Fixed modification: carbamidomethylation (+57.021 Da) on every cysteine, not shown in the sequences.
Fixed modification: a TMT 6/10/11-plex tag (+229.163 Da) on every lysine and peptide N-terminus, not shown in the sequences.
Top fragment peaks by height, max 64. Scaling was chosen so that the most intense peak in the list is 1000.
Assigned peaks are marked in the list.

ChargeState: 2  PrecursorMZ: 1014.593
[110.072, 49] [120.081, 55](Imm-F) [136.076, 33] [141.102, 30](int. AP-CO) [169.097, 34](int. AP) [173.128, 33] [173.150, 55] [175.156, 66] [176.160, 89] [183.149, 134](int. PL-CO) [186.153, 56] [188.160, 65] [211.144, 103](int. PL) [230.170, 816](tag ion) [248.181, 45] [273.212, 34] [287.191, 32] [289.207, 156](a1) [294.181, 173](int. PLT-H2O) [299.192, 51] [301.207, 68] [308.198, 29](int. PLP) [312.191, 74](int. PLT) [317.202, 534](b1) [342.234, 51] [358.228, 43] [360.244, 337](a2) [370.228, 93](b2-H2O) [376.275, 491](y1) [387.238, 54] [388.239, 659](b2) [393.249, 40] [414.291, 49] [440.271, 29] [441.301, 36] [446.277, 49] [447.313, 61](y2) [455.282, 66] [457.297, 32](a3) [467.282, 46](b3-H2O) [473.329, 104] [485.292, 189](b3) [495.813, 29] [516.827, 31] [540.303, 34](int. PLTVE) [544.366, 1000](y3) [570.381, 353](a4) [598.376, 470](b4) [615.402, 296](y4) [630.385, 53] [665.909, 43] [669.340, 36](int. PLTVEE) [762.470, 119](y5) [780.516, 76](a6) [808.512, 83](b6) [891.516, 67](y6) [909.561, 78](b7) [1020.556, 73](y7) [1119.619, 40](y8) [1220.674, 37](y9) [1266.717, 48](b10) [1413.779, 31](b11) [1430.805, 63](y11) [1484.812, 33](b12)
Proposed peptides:
#1 SAPLPLTVEEFAPAK 99%
Elemental formula: C89[13C]8H156N18[15N]2O26
Monoisotopic mass: 2027.1709 Da
Share of listed intensity explained: 84%
Bond coverage: 13 of 14
Protein: Apoptotic chromatin condensation inducer in the nucleus (Acin1, Q9JIX8)
Protein positions: 526-540
Species: Mus musculus
Neutral mass: 2027.171 Da
Residues whose order the peaks leave open: P5-L6

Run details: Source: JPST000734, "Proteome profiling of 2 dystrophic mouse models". Derived from Mus musculus. Proteolysis was carried out with trypsin. Mass spectrometer Q Exactive, fragmentation HCD.